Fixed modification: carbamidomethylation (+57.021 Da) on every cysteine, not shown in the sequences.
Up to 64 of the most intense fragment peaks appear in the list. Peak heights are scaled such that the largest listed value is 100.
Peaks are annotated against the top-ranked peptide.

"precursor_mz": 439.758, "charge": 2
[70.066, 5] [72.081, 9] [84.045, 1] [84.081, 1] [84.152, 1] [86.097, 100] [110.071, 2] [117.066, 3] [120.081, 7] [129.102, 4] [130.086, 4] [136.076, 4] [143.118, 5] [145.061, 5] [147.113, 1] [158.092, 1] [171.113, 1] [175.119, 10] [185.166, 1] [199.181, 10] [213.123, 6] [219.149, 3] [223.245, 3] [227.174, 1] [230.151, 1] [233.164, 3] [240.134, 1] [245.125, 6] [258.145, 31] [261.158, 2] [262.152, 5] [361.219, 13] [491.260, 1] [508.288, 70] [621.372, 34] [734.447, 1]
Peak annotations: 175.119: y1; 262.152: y2; 361.219: y3; 508.288: y4; 621.372: y5; 145.061: b2; 258.145: b3; 158.092: y1-NH3; 245.125: y2-NH3; 491.260: y4-NH3; 240.134: b3-H2O; 117.066: a2; 230.151: a3; 143.118: GL-CO internal; 171.113: GL internal; 199.181: LI-CO internal; 227.174: LI internal; 233.164: IF-CO internal; 261.158: IF internal; 72.081: immonium V; 86.097: immonium L/I; 120.081: immonium F
Peptide: SGLIFVSR
Reliability: 99%
Modifications: none
Elemental formula: C40H67N11O11
Calculated mass: 877.5022 Da
Share of listed intensity explained: 89%
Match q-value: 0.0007
Neutral mass: 877.501 Da
Residues whose order the peaks leave open: S1-G2

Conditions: Sample: Verticillium dahliae JR2. Conditions of this sample: strain: JR2; material: mycelium; medium: simulated xylem medium; time: 2 days; extract: GFP pull-down eluate. The sample was digested using trypsin. Acquisition instrument: Q Exactive HF. Processing: isotope clusters collapsed and converted to charge 1; other peaks left as measured.